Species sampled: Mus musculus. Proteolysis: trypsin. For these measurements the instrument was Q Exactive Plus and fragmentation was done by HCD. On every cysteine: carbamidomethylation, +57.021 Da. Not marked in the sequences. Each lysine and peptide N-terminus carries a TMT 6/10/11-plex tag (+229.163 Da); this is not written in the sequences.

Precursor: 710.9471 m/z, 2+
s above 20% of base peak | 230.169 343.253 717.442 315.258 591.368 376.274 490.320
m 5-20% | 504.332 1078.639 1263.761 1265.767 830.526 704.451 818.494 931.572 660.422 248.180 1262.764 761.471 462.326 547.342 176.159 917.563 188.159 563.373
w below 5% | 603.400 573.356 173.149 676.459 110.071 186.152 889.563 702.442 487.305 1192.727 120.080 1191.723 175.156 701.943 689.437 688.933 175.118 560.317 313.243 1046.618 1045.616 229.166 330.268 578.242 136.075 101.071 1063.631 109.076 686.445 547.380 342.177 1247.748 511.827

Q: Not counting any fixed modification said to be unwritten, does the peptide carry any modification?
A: No, none to report.

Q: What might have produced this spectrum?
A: LFTIGGVQK (99%)

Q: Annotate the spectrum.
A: 376.274 [y1], 504.332 [y2], 603.400 [y3], 660.422 [y4], 717.442 [y5], 830.526 [y6], 931.572 [y7], 1078.639 [y8], 343.253 [b1], 490.320 [b2], 591.368 [b3], 704.451 [b4], 761.471 [b5], 818.494 [b6], 917.563 [b7], 1045.616 [b8], 487.305 [y2-NH3], 573.356 [b3-H2O], 686.445 [b4-H2O], 315.258 [a1], 462.326 [a2], 563.373 [a3], 676.459 [a4], 889.563 [a7], 701.943 [parent-H2O++], 342.177 [internal GGVQ], 101.071 [Q immonium], 120.080 [F immonium], 230.169 [intact tag], 702.442 [parent-H2O++ iso1], 1046.618 [b8 iso1]

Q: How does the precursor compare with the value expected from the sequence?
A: The mass error is -4.1 ppm, as the calculated m/z is 710.9500.

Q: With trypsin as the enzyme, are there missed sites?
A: No site was missed.

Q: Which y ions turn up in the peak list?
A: y1, y2, y3, y4, y5, y6, y7 and y8.